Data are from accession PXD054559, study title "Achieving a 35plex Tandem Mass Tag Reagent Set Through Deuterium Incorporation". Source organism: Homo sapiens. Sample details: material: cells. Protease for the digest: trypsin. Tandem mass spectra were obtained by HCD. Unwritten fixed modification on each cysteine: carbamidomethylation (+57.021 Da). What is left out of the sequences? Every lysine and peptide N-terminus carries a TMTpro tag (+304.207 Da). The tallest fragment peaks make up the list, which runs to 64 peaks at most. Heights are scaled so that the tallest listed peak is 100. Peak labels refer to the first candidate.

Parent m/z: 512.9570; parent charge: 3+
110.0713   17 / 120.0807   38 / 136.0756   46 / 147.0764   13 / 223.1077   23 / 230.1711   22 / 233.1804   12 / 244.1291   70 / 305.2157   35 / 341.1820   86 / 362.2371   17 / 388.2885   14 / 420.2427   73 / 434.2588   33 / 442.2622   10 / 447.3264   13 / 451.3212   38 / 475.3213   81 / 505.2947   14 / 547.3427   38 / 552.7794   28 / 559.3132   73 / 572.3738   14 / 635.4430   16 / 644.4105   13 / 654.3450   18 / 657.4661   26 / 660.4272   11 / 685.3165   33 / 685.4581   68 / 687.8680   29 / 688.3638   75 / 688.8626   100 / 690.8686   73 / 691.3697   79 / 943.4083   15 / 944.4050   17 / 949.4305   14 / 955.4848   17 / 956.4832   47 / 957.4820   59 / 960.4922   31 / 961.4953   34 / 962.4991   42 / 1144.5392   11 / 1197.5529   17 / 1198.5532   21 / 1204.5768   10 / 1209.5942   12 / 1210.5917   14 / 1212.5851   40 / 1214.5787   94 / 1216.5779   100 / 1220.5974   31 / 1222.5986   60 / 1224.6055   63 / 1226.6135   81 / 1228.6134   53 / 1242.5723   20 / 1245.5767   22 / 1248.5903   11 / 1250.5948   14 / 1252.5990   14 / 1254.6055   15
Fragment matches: 451.3212 y1; 635.4430 y3; 442.2622 y5++; 559.3132 y7++; 420.2427 b1; 654.3450 b3; 120.0807 immonium F; 305.2157 intact tag
Matches:
1. DFSPEALK and a sodium ion in place of a proton (+21.982 Da), position not fixed by the fragments, 0.25